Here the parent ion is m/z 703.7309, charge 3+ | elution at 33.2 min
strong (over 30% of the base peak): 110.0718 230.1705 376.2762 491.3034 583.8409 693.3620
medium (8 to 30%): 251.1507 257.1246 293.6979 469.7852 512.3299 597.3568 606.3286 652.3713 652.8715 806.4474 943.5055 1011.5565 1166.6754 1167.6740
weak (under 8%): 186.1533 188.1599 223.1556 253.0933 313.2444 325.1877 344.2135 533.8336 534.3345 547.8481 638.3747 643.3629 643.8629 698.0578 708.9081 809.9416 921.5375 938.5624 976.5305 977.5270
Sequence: [TMT6plex]-RK[Succinyl]PLNIDHLSDDK[TMT6plex] (strong, 90%)
Calculated monoisotopic mass: 2108.1632 Da; Precursor error: +3.7 ppm; Intensity explained: 85%; Protein match: Troponin T, fast skeletal muscle (Tnnt3, Q9QZ47); Location: 197-209; Protein's organism: Mus musculus; Precursor neutral mass: 2108.171 Da
Fragment ions: 110.0718 Imm-H; 223.1556 HL-CO internal; 230.1705 cleaved tag; 251.1507 HL internal; 253.0933 DH internal; 325.1877 PLN internal; 376.2762 y1; 469.7852 b5²⁺; 491.3034 y2; 583.8409 b7²⁺; 597.3568 b2-NH3; 606.3286 y3; 643.3629 b8-H2O²⁺; 643.8629 b8-NH3²⁺; 652.3713 b8²⁺; 652.8715 b8²⁺ isotope; 693.3620 y4; 698.0578 precursor-NH3³⁺; 708.9081 b9²⁺; 806.4474 y5; 809.9416 b11²⁺; 921.5375 b5-NH3; 938.5624 b5; 943.5055 y6; 1166.6754 b7; 1167.6740 b7 isotope

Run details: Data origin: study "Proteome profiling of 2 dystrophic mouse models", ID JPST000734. Biological source: Mus musculus. The sample: strain: C57BL/6 background; material: tibialis anterior muscle; health: mixed: healthy and Duchenne muscular dystrophy models; time: 80 weeks of age; multiplexed genotypes: wild type, mdx, mdx52 (3 mice each); fraction: IEF fraction 60. Digestion of the proteins employed trypsin. Tandem mass spectra were obtained on Q Exactive by means of HCD fragmentation.